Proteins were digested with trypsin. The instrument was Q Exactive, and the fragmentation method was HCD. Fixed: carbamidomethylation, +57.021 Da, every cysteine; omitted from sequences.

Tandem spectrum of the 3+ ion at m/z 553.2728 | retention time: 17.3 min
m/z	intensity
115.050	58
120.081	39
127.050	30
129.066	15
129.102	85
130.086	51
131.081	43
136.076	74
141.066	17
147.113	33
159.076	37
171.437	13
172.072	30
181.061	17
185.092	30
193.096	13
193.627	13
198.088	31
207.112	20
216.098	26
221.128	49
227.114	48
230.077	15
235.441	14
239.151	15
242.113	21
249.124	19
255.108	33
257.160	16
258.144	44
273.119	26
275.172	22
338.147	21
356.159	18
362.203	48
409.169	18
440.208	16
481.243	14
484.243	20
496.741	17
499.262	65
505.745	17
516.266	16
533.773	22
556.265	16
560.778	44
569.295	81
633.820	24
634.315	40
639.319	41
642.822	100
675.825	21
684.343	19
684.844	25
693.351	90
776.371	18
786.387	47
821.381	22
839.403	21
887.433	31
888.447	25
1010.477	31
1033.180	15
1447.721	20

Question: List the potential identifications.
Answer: GGGTTFAARPQDHSQK (99%)

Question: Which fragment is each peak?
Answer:
- 147.113: y(1)
- 275.172: y(2)
- 362.203: y(3)
- 499.262: y(4)
- 839.403: y(7)
- 533.773: y(9)++
- 569.295: y(10)++
- 642.822: y(11)++
- 693.351: y(12)++
- 115.050: b(2)
- 172.072: b(3)
- 273.119: b(4)
- 129.102: y(1)-H2O
- 130.086: y(1)-NH3
- 257.160: y(2)-H2O
- 258.144: y(2)-NH3
- 560.778: y(10)-NH3++
- 633.820: y(11)-H2O++
- 634.315: y(11)-NH3++
- 684.343: y(12)-H2O++
- 255.108: b(4)-H2O
- 356.159: b(5)-H2O
- 131.081: int(GT-CO)
- 141.066: int(GT-H2O)
- 159.076: int(GT)
- 198.088: int(SQ-H2O)
- 216.098: int(SQ)
- 221.128: int(TF-CO)
- 249.124: int(TF)
- 120.081: imm(F)
- 684.844: y(12)-H2O++ M+1

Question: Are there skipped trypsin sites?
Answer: No, none.

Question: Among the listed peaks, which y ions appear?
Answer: y1, y2, y3, y4, y7, y9, y10, y11 and y12.

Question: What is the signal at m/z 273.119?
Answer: m/z 273.119 = b(4); the first 4 residues (GGGT), charge 1+.